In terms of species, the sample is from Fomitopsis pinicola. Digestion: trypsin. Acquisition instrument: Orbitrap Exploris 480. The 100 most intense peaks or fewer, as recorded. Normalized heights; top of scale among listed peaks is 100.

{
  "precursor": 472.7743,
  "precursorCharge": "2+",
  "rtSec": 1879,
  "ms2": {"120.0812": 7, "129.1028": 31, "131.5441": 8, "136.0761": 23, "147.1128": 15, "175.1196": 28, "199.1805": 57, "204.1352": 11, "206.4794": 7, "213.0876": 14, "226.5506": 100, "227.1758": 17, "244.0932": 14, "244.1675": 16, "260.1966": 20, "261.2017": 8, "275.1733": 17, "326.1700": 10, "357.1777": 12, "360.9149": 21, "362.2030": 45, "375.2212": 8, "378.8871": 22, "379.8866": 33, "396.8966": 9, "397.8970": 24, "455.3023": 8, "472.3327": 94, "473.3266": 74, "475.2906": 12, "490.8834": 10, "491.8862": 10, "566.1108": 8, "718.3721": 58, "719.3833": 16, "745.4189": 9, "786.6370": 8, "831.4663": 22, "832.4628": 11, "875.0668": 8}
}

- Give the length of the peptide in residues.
  Number of residues: 9.

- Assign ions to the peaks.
  147.1128 y1 +K; 204.1352 y2 +G; 275.1733 y3 +A; 362.2030 y4 +S; 475.2906 y5 +I; 718.3721 y7 +DQ; 831.4663 y8 +L; 227.1758 b2 +IL; 129.1028 y1-H2O; 199.1805 a2; 357.1777 LDQ internal; 832.4628 y8 13C

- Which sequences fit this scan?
  ILDQISAGK
Certainty: very strong

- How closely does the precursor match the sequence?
  Compared with the calculated m/z (472.7742), the error amounts to +0.2 ppm.

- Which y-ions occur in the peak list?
  y1, y2, y3, y4, y5, y7 and y8.